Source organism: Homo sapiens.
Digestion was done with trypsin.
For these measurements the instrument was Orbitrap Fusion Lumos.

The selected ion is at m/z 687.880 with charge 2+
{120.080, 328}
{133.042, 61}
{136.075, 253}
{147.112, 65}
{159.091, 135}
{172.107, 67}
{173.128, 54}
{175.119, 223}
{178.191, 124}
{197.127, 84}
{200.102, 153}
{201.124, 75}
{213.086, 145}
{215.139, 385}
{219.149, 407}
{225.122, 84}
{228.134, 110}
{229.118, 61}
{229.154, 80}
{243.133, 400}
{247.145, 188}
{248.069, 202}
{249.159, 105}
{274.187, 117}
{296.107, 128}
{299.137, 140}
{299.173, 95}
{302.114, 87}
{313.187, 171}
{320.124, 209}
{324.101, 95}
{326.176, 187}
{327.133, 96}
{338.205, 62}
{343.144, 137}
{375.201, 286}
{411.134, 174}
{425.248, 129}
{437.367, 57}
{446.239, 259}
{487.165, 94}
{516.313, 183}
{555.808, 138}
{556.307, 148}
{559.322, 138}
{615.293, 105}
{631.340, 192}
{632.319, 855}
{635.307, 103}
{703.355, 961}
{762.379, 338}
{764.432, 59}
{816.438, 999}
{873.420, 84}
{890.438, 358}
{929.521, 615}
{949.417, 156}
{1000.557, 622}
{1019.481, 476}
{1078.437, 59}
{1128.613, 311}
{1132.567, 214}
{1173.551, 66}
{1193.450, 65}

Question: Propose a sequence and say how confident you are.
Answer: FVQALLAPC[+57.0215]SLR
P(correct): 0.99

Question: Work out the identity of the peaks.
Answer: 816.438 y7 | 703.355 y6 | 632.319 y5 | 1000.557 y9 | 929.521 y8 | 219.149 a2 | 120.080 immonium F | 1128.613 y10 | 375.201 b3 | 446.239 b4 | 175.119 y1 | 248.069 C[+57.0215]S internal | 247.145 b2 | 313.187 QAL internal | 200.102 QA internal | 556.307 y10-H2O++ isotope | 555.808 y10-H2O++ | 559.322 b5 | 228.134 VQ internal | 615.293 y5-NH3 | 299.173 VQA internal | 201.124 SL internal | 172.107 QA-CO internal | 133.042 immonium C(cam) | 173.128 SL-CO internal
Probably mixed in: ELLEQMDLEVR, charge 2, m/z 687.85; its peaks: 243.133 b2 | 274.187 y2 | 516.313 y4 | 631.340 y5 | 762.379 y6 | 890.438 y7 | 1019.481 y8 | 1132.567 y9